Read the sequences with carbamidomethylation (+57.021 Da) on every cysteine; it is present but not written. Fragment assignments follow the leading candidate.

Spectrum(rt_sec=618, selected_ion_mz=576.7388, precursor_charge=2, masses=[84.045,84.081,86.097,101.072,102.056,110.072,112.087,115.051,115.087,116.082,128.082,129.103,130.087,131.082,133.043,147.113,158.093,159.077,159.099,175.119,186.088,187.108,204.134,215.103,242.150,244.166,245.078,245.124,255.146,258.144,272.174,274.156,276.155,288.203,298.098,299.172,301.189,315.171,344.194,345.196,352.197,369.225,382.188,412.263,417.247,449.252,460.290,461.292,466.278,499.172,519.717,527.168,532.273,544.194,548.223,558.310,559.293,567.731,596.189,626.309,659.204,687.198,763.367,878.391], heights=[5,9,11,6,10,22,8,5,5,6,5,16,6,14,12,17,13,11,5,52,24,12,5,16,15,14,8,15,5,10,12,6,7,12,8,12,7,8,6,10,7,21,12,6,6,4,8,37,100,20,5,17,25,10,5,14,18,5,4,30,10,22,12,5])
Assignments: [(175.119, "y1"), (272.174, "y2"), (369.225, "y3"), (466.278, "y4"), (626.309, "y5"), (763.367, "y6"), (382.188, "y6^2"), (878.391, "y7"), (519.717, "y8^2"), (548.223, "y9^2"), (115.051, "b2"), (527.168, "b5"), (687.198, "b6"), (158.093, "y1-NH3"), (255.146, "y2-NH3"), (352.197, "y3-NH3"), (449.252, "y4-NH3"), (499.172, "a5"), (659.204, "a6"), (567.731, "parent-H2O^2"), (298.098, "HC internal"), (110.072, "imm H"), (112.087, "imm R-NH3"), (133.043, "imm C(cam)")]
Likeliest peptide: GGCDHCPPPR 99%
Chemical formula: C45H69N17O15S2 | Intensity explained: 49% | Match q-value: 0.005

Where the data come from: Organisms in this study: Caenorhabditis elegans and Homo sapiens. The digest was prepared with trypsin. The peptide ions were fragmented by HCD; the mass spectrometer was Q Exactive HF.